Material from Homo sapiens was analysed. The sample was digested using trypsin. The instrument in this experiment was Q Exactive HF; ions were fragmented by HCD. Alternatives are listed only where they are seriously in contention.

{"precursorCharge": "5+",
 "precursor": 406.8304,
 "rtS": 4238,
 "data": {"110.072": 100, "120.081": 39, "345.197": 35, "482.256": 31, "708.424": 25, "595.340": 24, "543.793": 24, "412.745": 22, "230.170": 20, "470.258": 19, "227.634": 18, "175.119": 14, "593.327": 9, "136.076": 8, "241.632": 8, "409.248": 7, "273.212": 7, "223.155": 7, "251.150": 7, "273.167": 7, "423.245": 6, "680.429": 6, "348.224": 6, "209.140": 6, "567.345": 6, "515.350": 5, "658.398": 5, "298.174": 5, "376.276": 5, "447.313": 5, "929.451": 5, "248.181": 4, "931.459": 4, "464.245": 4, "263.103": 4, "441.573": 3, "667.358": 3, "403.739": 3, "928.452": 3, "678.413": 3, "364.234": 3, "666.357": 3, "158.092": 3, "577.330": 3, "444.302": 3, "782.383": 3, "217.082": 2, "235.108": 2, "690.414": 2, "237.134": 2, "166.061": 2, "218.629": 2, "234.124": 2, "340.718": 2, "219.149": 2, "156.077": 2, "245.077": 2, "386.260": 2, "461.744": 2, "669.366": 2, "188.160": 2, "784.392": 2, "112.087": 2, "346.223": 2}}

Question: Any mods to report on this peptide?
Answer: Yes, the following: a TMT 6/10/11-plex tag on the N-terminus, deamidation on N1 and a TMT 6/10/11-plex tag on K11.

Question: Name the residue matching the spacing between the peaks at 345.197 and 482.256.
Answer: A difference of 137.059 is observed; it matches histidine (H), residue mass 137.059.

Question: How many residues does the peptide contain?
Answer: The peptide has 12 residues.

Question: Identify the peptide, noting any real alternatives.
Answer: [TMT6plex]-N[Deamidated]HLLHVFDEYK[TMT6plex]R
Chance of being right: 0.99

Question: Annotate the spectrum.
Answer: 110.072 imm(H); 112.087 imm(R-NH3); 120.081 imm(F); 136.076 imm(Y); 158.092 y1-NH3; 175.119 y1; 209.140 int. HV-CO; 217.082 int. DE-CO; 223.155 int. HL-CO; 230.170 tag ion; 235.108 int. FD-CO; 237.134 int. HV; 241.632 b2 2+; 245.077 int. DE; 251.150 int. HL; 263.103 int. FD; 298.174 b3 2+; 345.197 b1; 348.224 y3 2+; 364.234 int. HLL; 403.739 y4-H2O 2+; 412.745 y4 2+; 423.245 b5 2+; 441.573 y8 3+; 461.744 y5-NH3 2+; 464.245 b2-H2O; 470.258 y5 2+; 482.256 b2; 515.350 y2-NH3; 543.793 y6 2+; 567.345 a3; 577.330 b3-H2O; 593.327 y7 2+; 595.340 b3; 678.413 y3-NH3; 680.429 a4; 690.414 b4-H2O; 708.424 b4